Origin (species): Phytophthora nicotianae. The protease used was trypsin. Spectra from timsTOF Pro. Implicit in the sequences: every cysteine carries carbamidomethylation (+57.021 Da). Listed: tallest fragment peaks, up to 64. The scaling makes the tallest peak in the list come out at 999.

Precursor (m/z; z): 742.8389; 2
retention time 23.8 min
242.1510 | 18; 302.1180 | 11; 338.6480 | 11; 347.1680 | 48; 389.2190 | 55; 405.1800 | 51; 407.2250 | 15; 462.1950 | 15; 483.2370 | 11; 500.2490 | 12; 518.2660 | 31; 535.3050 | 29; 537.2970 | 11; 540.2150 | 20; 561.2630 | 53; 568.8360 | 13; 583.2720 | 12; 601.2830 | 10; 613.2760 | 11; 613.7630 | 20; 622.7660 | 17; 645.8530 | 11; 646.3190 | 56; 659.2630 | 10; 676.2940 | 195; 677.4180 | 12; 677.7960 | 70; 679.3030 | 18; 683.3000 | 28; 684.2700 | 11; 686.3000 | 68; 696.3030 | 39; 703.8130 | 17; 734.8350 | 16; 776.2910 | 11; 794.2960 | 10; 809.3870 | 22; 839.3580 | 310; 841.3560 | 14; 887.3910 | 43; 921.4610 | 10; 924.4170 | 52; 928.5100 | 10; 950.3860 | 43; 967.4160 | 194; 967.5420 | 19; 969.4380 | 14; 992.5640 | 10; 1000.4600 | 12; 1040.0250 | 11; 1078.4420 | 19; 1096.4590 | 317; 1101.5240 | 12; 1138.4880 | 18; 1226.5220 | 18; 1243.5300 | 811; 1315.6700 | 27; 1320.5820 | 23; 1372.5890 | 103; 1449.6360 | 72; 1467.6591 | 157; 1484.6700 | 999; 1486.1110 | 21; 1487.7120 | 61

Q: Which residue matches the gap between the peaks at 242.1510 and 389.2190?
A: The interval measures 147.0680 and matches phenylalanine (F), residue mass 147.0684.

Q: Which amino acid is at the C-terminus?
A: R (arginine).

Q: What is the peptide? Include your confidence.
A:
1. IQFEQYDVDGDR (99%)

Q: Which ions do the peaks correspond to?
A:
242.1510 b(2)
338.6480 y(6)^2
347.1680 y(3)
389.2190 b(3)
405.1800 QFE internal
462.1950 y(4)
500.2490 b(4)-18
518.2660 b(4)
540.2150 y(9)-17^2
561.2630 y(5)
613.7630 y(10)-17^2
646.3190 b(5)
659.2630 y(6)-17
676.2940 y(6)
686.3000 y(11)^2
809.3870 b(6)
839.3580 y(7)
924.4170 b(7)
950.3860 y(8)-17
967.4160 y(8)
1078.4420 y(9)-18
1096.4590 y(9)
1243.5300 y(10)
1484.6700 p

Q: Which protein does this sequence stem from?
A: EF-hand domain-containing protein (L916_08287, W2J2G0), residues 322 to 333 (other genes whose proteins hold it: 2).

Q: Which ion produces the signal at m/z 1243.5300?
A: m/z: 1243.5300 | Ion: y(10) | Description: the last 10 residues (FEQYDVDGDR), charge 1+